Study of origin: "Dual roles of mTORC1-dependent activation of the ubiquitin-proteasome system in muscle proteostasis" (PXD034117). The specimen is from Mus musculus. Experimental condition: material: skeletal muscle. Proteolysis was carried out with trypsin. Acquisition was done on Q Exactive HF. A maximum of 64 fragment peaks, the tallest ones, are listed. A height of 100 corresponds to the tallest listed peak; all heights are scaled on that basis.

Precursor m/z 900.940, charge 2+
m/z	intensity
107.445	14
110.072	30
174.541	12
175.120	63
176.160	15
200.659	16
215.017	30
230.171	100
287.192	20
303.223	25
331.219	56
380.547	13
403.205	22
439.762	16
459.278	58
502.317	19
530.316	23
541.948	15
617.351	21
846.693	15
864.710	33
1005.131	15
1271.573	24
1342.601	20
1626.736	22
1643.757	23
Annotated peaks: y1 = 175.120, y3 = 403.205, y11 = 1271.573, y12 = 1342.601, b1 = 331.219, b2 = 459.278, b3 = 530.316, b4 = 617.351, a1 = 303.223, a3 = 502.317, immonium H = 110.072, tag ion = 230.171
Top hit: [TMT6plex]-TQASQSTQAHENNR [probable]
Molecular formula: C68[13C]4H118N25[15N]O28
Intensity explained: 64%
Bonds covered: 6 of 13
Protein match: Coronin-7 (Coro7, Q9D2V7)
Taxon: Mus musculus
Measured neutral mass: 1799.865 Da